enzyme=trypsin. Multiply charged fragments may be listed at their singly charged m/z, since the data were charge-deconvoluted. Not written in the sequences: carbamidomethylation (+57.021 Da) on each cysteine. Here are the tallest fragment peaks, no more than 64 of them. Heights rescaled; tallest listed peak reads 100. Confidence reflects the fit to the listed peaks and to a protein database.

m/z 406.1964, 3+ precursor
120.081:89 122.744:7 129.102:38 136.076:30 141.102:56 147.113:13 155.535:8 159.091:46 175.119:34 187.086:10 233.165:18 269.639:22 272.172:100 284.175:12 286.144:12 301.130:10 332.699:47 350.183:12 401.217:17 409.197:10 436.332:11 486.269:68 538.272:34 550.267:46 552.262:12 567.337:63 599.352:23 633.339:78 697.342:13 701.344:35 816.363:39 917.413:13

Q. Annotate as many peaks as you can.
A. 175.119 y1 +R | 272.172 y2 +P | 538.272 y4 +HE | 269.639 y4(2+) | 701.344 y5 +Y | 917.413 y7 +TD | 401.217 b3 +LWT | 816.363 b6 +DYH | 136.076 imm. Y | 159.091 imm. W

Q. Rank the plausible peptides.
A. LWTDYHEPR - 99%